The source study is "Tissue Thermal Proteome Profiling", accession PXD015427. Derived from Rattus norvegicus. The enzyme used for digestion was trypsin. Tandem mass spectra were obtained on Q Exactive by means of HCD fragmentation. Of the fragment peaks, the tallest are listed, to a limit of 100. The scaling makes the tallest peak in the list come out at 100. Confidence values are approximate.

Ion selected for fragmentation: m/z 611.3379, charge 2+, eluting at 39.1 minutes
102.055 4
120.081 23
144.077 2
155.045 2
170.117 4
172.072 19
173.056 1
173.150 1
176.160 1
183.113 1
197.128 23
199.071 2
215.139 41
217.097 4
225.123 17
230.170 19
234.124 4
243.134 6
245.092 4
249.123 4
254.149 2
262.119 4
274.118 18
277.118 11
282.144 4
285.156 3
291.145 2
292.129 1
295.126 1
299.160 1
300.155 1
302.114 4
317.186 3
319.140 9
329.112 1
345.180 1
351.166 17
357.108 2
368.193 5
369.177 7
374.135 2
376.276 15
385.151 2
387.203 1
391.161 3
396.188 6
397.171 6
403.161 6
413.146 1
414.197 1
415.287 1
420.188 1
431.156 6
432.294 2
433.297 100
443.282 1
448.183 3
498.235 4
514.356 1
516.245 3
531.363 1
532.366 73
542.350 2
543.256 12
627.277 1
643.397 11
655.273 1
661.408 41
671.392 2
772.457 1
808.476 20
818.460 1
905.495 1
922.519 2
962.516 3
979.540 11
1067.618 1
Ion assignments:
376.28  y1 +K[TMT6plex]
433.30  y2 +G
532.37  y3 +V
661.41  y4 +E
808.48  y5 +F
922.52  y6 +N
979.54  y7 +G
243.13  b2 +EI
300.16  b3 +G
414.20  b4 +N
415.29  y2-H2O
514.36  y3-H2O
643.40  y4-H2O
905.50  y6-NH3
962.52  y7-NH3
225.12  b2-H2O
282.14  b3-H2O
396.19  b4-H2O
397.17  b4-NH3
543.26  b5-H2O
102.06  a1
215.14  a2
144.08  int(GN-CO)
172.07  int(GN)
234.12  int(NF-CO)
249.12  int(FE-CO)
262.12  int(NF)
277.12  int(FE)
285.16  int(IGN)
319.14  int(GNF)
391.16  int(NFE)
448.18  int(GNFE)
120.08  imm(F)
230.17  cleaved tag
Proposed sequence: EIGNFEVGK[TMT6plex]
Confidence: 99%
Modifications: a TMT 6/10/11-plex tag on K9; Formula: C52[13C]4H89N12[15N]O17; Theoretical neutral mass: 1220.6604 Da; Matched intensity: 76%; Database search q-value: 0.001; Organism: Rattus norvegicus; Order taken from the database: E1-I2